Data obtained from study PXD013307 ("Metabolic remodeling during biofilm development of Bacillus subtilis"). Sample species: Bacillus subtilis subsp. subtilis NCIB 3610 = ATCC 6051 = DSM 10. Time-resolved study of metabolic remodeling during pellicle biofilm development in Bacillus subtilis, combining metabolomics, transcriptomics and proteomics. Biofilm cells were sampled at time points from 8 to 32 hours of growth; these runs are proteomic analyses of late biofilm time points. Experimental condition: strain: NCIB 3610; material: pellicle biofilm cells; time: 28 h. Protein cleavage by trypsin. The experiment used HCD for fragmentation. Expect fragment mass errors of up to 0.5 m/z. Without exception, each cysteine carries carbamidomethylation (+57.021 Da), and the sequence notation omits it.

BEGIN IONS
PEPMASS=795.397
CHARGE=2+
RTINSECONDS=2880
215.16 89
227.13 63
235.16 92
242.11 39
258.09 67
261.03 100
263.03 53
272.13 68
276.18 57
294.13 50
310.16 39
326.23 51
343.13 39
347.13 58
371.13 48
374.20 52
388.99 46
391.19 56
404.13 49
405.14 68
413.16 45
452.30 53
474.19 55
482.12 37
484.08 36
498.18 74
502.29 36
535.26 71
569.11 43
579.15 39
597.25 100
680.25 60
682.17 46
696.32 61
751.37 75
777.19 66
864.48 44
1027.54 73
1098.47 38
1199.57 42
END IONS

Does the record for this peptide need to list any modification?
No, none to report.

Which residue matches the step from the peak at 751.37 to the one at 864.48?
Measured gap 113.11 versus residue mass 113.08: a match to leucine or isoleucine (L/I).

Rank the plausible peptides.
DFQTAYLAGYIAEK
Estimated confidence: very strong
Close rivals: nothing close

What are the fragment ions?
235.16  a2
263.03  b2
276.18  y2
347.13  y3
391.19  b3
474.19  b4-H2O
535.26  a5
680.25  y6
751.37  y7
864.48  y8
1027.54  y9
1098.47  y10
1199.57  y11

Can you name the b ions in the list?
b2 and b3.

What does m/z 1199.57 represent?
At m/z 1199.57 the ion is y11, which denotes the last 11 residues (TAYLAGYIAEK), charge 1+.

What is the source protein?
Uncharacterized protein YdjG (ydjG, O34434), residues 213 to 226.

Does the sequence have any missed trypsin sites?
None were missed.